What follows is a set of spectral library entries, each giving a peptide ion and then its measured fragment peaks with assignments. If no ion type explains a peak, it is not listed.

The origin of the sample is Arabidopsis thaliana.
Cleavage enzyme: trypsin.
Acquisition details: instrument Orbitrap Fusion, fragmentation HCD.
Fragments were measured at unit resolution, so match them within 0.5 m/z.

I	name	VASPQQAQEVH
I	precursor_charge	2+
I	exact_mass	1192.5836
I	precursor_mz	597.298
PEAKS
• (255.15, 0.12) "y2"
• (258.19, 0.12) "b3"
• (384.33, 0.10) "y3"
• (469.07, 1.00) "y8++"
• (512.31, 0.37) "y4"
• (583.43, 0.23) "y5"
• (682.43, 0.09) "b7"
• (711.49, 0.21) "y6"
• (839.58, 0.11) "y7"
• (840.53, 0.06) "y7 13C"
• (936.69, 0.27) "y8"
• (937.79, 0.16) "y8 13C"
• (1023.64, 0.09) "y9"
• (1094.78, 0.06) "y10"
END
Est. probability: 0.99

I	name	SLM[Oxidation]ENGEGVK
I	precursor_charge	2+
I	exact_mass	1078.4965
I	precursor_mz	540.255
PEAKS
• (201.13, 0.29) "b2"
• (246.29, 0.05) "y2"
• (303.30, 0.18) "y3"
• (330.17, 0.05) "b3-H2O"
• (348.24, 0.13) "b3"
• (431.53, 0.20) "y8-H2O++"
• (440.43, 0.53) "y8++"
• (449.34, 0.02) "a4"
• (477.26, 0.02) "b4"
• (496.97, 0.09) "y9++"
• (585.47, 0.05) "y6-H2O"
• (586.30, 0.08) "y6-NH3"
• (603.53, 0.82) "y6"
• (604.61, 0.27) "y6 13C"
• (714.47, 0.29) "y7-H2O"
• (715.52, 0.14) "y7-H2O 13C"
• (732.58, 0.91) "y7"
• (733.74, 0.40) "y7 13C"
• (879.57, 1.00) "y8"
• (880.69, 0.40) "y8 13C"
END
Est. probability: 0.99